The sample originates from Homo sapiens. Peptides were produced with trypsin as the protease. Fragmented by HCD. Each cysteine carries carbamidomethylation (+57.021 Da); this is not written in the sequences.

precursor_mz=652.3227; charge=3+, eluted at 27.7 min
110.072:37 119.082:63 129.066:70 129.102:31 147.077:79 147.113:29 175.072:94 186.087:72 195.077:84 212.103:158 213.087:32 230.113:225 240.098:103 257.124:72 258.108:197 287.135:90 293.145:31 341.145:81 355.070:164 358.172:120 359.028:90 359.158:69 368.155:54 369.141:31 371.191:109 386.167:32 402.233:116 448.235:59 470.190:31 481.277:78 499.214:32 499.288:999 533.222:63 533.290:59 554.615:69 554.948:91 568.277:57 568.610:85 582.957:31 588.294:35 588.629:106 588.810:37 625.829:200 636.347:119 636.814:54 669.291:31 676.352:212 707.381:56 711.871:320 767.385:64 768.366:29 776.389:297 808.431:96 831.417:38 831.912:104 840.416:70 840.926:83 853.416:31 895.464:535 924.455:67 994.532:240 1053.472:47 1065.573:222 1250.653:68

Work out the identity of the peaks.
147.113,y1 +K
402.233,y4 +PTG
499.288,y5 +P
636.347,y6 +H
707.381,y7 +A
808.431,y8 +T
895.464,y9 +S
448.235,y9^2
994.532,y10 +V
1065.573,y11 +A
533.290,y11^2
1250.653,y13 +GQ
625.829,y13^2
676.352,y14^2 +T
711.871,y15^2 +A
776.389,y16^2 +E
840.416,y17^2 +Q
175.072,b2 +SS
533.222,b5 +TQE
129.102,y1-H2O
481.277,y5-H2O
588.810,y12-NH3^2
767.385,y16-H2O^2
831.417,y17-H2O^2
831.912,y17-NH3^2
258.108,b3-H2O
386.167,b4-H2O
768.366,b16-H2O^2
147.077,a2
186.087,GQ internal
212.103,TQ-H2O internal
230.113,TQ internal
257.124,GQA internal
287.135,TGQ internal
341.145,TQE-H2O internal
358.172,ATGQ internal
359.158,TQE internal
110.072,imm. H

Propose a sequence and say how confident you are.
SSTQEATGQAVSTAHPPTGK
Conf.: 0.99
Other contenders: nothing close

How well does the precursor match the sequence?
The expected m/z is 652.3203, making the error +3.6 ppm.

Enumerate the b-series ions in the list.
b2 and b5.